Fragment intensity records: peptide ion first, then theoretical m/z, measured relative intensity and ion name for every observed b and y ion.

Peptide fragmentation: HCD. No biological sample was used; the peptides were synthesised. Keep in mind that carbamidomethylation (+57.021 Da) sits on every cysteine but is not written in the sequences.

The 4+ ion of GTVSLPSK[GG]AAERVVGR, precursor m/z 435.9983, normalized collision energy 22
742.421|9 [y13^2]
698.905|8 [y12^2]
642.363|91 [y11^2]
593.836|7 [y10^2]
550.320|3 [y9^2]
528.306|48 [y14^3]
495.283|19 [y13^3]
466.272|21 [y12^3]
458.261|1 [b5]
429.251|44 [y8^2]
428.577|100 [y11^3]
396.227|3 [y10^3]
393.733|8 [y7^2]
367.216|3 [y9^3]
358.214|2 [y6^2]
345.177|2 [b4]
159.076|15 [b2]

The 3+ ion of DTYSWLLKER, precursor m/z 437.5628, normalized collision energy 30
931.536|23 [y7]
844.504|29 [y6]
658.425|85 [y5]
598.327|4 [y9^2]
547.803|72 [y8^2]
545.341|83 [y4]
466.272|100 [y7^2]
432.257|43 [y3]
422.756|38 [y6^2]
329.716|11 [y5^2]
304.162|14 [y2]
273.174|5 [y4^2]
217.082|24 [b2]
216.632|1 [y3^2]
175.119|22 [y1]

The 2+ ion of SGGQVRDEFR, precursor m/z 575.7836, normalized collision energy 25
976.448|9 [b9]
829.380|65 [b8]
700.337|29 [b7]
585.310|3 [b6]
566.257|4 [y4]
532.268|2 [y9^2]
503.757|2 [y8^2]
451.230|26 [y3]
330.141|3 [b4]
322.187|100 [y2]
175.119|13 [y1]
145.061|2 [b2]

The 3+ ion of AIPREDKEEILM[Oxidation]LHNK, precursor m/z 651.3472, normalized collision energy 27
884.457|100 [y14^2]
846.443|43 [b14^2]
771.418|43 [y6]
658.334|14 [y5]
591.312|29 [b10^2]
534.770|29 [b9^2]
511.299|14 [y4]
470.248|29 [b8^2]
261.156|29 [y2]
185.128|29 [b2]
147.113|14 [y1]

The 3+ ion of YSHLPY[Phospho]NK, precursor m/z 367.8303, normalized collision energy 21
714.322|12 [y5]
601.238|37 [y4]
504.185|6 [y3]
501.246|3 [b4]
469.710|100 [y7^2]
426.194|7 [y6^2]
421.168|1 [b6^2]
388.162|16 [b3]
357.665|3 [y5^2]
301.123|17 [y4^2]
261.156|4 [y2]
251.126|2 [b4^2]
147.113|2 [y1]

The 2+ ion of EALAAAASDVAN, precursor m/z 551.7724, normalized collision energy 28
970.484|5 [b11]
902.458|2 [y10]
899.447|15 [b10]
800.378|29 [b9]
789.374|1 [y9]
718.337|3 [y8]
685.352|4 [b8]
647.299|4 [y7]
598.320|17 [b7]
576.262|5 [y6]
527.282|19 [b6]
505.225|6 [y5]
456.245|13 [b5]
418.193|2 [y4]
385.208|6 [b4]
314.171|8 [b3]
303.166|3 [y3]
204.098|48 [y2]
201.087|10 [b2]
133.061|100 [y1]

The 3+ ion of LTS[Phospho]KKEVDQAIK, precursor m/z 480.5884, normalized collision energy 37
930.525|54 [y8]
802.430|74 [y7]
673.388|43 [y6]
574.320|47 [y5]
529.814|10 [y9^2]
465.766|11 [y8^2]
459.293|41 [y4]
384.189|2 [b6^2]
331.234|28 [y3]
260.197|43 [y2]
230.150|2 [y4^2]
215.139|9 [b2]
147.113|100 [y1]

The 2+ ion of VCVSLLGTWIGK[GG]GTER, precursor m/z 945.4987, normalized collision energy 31
1630.891|8 [y14]
1531.823|18 [y13]
1444.791|11 [y12]
1331.707|45 [y11]
1218.623|100 [y10]
1161.601|22 [y9]
1060.553|28 [y8]
1016.523|2 [b9]
895.965|2 [y15^2]
874.474|26 [y7]
830.444|2 [b8]
815.949|2 [y14^2]
766.415|3 [y13^2]
761.390|43 [y6]
704.369|5 [y5]
672.375|5 [b6]
666.357|2 [y11^2]
609.815|2 [y10^2]
559.291|10 [b5]
462.231|14 [y4]
446.207|9 [b4]
359.175|12 [b3]
304.162|2 [y2]
260.106|38 [b2]
175.119|9 [y1]